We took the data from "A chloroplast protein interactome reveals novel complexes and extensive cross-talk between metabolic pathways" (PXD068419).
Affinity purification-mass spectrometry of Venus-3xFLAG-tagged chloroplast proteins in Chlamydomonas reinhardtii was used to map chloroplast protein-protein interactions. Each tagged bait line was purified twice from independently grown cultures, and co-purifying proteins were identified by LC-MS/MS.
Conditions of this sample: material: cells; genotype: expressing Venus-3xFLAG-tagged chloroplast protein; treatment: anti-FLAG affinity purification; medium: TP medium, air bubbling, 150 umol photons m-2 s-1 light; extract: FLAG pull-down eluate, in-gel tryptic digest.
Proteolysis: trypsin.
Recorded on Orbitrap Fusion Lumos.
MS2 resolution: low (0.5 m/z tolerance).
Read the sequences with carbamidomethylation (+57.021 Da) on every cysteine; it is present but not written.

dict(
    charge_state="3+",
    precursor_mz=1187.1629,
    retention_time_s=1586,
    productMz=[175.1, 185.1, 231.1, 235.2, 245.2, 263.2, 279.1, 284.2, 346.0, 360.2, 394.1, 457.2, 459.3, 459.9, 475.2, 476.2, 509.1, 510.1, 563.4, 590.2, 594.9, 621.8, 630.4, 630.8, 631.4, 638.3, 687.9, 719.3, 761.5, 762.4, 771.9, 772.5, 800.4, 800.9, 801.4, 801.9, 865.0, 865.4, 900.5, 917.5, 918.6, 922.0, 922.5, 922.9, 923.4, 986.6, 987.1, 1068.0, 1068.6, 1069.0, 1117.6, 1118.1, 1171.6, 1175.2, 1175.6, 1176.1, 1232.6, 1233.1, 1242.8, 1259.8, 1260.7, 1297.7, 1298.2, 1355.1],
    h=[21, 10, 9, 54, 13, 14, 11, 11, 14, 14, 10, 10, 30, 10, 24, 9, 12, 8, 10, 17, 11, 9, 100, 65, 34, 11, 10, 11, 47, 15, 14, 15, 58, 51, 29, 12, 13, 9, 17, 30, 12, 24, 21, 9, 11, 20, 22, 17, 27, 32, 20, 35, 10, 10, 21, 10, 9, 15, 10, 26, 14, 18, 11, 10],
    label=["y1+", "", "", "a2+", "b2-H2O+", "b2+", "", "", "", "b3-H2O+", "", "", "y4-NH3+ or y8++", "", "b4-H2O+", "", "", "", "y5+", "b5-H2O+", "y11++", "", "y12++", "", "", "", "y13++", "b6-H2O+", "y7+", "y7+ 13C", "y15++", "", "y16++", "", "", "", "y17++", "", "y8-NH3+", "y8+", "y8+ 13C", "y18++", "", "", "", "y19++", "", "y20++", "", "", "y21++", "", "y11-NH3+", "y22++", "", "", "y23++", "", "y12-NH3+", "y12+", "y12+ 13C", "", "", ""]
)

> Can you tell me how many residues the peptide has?
Residue count: 32.

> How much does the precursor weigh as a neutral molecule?
From (m/z − 1.00728) × 3 we get 3558.467 Da.

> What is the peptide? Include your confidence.
  VYDDDEDDEDDVYENEGPADAGVDRPTSSLTR (0.99)

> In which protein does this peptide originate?
Uncharacterized protein (CHLRE_07g350950v5, A0A2K3DLC4), residues 59 to 90.

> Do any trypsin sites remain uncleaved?
It has none.

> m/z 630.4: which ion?
That peak, m/z 630.4, is y12++: the last 12 residues (AGVDRPTSSLTR), charge 2+.